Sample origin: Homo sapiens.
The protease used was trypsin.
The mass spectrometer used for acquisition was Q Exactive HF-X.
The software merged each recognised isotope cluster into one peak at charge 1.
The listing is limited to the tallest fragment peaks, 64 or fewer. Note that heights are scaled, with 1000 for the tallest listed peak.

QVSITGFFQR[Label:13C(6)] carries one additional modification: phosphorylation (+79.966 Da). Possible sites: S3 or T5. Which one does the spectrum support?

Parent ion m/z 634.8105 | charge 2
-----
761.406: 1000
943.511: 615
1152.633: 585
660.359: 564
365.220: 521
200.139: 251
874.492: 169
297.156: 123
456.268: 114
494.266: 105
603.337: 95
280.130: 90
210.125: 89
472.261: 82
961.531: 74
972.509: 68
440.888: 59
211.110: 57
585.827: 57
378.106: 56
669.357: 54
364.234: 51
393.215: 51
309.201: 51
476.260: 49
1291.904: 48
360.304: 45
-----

The modification must be on S3, not on T5, to fit y6 at 761.406 and y7 at 874.492. The site is S3, that is, QVS[Phospho]ITGFFQR[Label:13C(6)].

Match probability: 99%
Marked peaks:
200.139,a2
210.125,b2-H2O
211.110,b2-NH3
297.156,b3-H3PO4
309.201,y2
378.106,b3-NH3
456.268,y3
472.261,y8-H3PO4²⁺
585.827,parent-H3PO4²⁺
603.337,y4
660.359,y5
761.406,y6
874.492,y7
943.511,y8-H3PO4